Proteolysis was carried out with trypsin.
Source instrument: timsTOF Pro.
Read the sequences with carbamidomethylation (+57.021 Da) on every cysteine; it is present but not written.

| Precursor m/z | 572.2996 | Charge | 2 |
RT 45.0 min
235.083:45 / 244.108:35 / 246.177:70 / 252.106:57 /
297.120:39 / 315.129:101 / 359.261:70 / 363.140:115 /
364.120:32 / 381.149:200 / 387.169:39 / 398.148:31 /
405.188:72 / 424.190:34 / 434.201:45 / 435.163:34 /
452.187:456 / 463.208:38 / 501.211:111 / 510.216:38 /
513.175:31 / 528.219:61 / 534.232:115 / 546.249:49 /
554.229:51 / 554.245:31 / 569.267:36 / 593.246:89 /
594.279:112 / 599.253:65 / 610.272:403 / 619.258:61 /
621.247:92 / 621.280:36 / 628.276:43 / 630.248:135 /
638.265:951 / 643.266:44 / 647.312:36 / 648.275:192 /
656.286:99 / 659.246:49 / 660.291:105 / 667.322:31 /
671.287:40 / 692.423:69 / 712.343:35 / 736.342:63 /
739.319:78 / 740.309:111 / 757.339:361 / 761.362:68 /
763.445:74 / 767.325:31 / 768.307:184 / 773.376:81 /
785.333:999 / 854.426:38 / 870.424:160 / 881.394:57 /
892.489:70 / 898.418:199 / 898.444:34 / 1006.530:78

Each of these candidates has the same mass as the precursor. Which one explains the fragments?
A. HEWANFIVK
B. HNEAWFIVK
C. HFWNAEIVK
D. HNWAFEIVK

B; HNEAWFIVK. Per candidate, the matched b and y ions number 6 for A, 11 for B, 6 for C and 8 for D.

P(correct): 0.99
Matched peaks: y_2 at 246.18; y_3 at 359.26; y_6 at 763.45; y_7 at 892.49; y_8 at 1006.53; b_2 at 252.11; b_3 at 381.15; b_4 at 452.19; b_5 at 638.27; b_6 at 785.33; b_7 at 898.42; b_2-NH3 at 235.08; b_3-H2O at 363.14; b_3-NH3 at 364.12; b_4-NH3 at 435.16; b_6-H2O at 767.33; b_6-NH3 at 768.31; b_7-NH3 at 881.39; a_4 at 424.19; a_5 at 610.27; a_6 at 757.34; a_7 at 870.42; int. NEA-H2O at 297.12; int. NEA at 315.13; int. AWF at 405.19; int. EAWF at 534.23